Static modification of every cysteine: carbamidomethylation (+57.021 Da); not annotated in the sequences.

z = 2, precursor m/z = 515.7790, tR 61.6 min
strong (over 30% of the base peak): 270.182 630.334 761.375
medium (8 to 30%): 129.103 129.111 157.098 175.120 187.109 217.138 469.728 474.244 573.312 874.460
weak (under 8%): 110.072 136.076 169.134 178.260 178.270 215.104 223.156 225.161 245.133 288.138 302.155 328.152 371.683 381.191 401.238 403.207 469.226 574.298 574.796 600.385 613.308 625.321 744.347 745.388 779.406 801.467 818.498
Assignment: GVIMGVANNR
Chance of being right: 99%
Next best: none
Mods: none; Formula: C42H75N15O13S; Precursor error: +4.4 ppm; Explained intensity: 72%; Protein match: Enoyl-[acyl-carrier-protein] reductase [NADH] (fabI2, Q2KBN7); Measured neutral mass: 1029.543 Da; Order not fixed by the main ion series: G1-V2
Matched peaks: 630.334 [y6], 761.375 [y7], 270.182 [b3], 474.244 [y4], 874.460 [y8], 129.103 [a2], 217.138 [internal-IM-CO], 573.312 [y5], 175.120 [y1], 157.098 [b2], 403.207 [y3], 245.133 [internal-IM], 381.191 [y7^2], 613.308 [y6-NH3], 744.347 [y7-NH3], 302.155 [internal-IMG], 288.138 [internal-MGV]

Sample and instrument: Material from Rhizobium etli CFN 42 was analysed. Sample details: strain: CFN42; material: bacteroids from root nodules; setting: symbiosis with Phaseolus vulgaris; time: 18 days post-inoculation. Proteins were proteolysed with trypsin. Fragmentation by HCD; spectra measured on LTQ.